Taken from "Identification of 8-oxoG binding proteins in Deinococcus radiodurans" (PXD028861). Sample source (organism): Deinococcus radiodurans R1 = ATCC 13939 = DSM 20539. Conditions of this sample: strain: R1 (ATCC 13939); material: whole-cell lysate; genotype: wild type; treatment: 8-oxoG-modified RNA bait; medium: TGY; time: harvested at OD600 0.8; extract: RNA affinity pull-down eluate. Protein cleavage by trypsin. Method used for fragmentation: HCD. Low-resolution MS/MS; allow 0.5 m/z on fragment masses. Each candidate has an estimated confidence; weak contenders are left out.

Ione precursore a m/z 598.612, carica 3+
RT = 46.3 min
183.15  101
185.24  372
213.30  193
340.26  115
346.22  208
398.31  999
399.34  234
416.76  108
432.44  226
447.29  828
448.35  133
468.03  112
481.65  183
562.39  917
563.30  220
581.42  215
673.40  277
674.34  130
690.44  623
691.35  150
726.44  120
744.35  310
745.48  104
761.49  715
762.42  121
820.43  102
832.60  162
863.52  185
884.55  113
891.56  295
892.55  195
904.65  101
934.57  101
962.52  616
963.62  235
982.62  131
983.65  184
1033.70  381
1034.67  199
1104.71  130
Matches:
* AAVDHSYFAAAQDTGNR [confident, 99%]
Modifications: none | Elemental formula: C76H112N24O27 | Monoisotopic mass: 1792.8129 Da | Explained intensity: 65% | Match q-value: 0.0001 | Stretches of unproven order: A1-S6, Y7-F8, G15-R17
What each peak is:
| m/z | ion |
|---|---|
| 346.22 | y3 |
| 447.29 | y4 |
| 562.39 | y5 |
| 690.44 | y6 |
| 761.49 | y7 |
| 832.60 | y8 |
| 416.76 | y8(2+) |
| 581.42 | b6 |
| 891.56 | b8 |
| 962.52 | b9 |
| 481.65 | b9(2+) |
| 1033.70 | b10 |
| 1104.71 | b11 |
| 673.40 | y6-17 |
| 726.44 | b7-18 |
| 448.35 | y4 iso1 |
| 563.30 | y5 iso1 |
| 691.35 | y6 iso1 |
| 762.42 | y7 iso1 |
| 892.55 | b8 iso1 |
| 963.62 | b9 iso1 |
| 1034.67 | b10 iso1 |